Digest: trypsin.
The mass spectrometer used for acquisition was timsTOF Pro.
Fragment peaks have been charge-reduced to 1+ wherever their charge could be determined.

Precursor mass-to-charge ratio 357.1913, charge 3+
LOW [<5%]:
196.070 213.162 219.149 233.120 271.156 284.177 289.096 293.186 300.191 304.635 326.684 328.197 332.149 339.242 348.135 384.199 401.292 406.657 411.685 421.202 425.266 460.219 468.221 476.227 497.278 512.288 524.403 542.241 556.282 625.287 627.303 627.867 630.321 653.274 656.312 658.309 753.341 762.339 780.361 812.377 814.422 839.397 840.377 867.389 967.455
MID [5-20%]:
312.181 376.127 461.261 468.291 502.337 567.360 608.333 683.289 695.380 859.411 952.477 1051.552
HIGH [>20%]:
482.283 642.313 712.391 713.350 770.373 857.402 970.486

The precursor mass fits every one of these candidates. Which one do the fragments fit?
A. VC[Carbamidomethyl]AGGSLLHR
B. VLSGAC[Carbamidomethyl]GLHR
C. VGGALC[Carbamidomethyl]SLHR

The answer is B.

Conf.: 99%
What each peak is: 312.181 [y2] | 425.266 [y3] | 482.283 [y4] | 642.313 [y5] | 713.350 [y6] | 770.373 [y7] | 857.402 [y8] | 970.486 [y9] | 213.162 [b2] | 300.191 [b3] | 625.287 [y5-NH3] | 753.341 [y7-NH3] | 839.397 [y8-H2O] | 840.377 [y8-NH3] | 952.477 [y9-H2O] | 289.096 [GAC[Carbamidomethyl] internal] | 376.127 [SGAC[Carbamidomethyl] internal]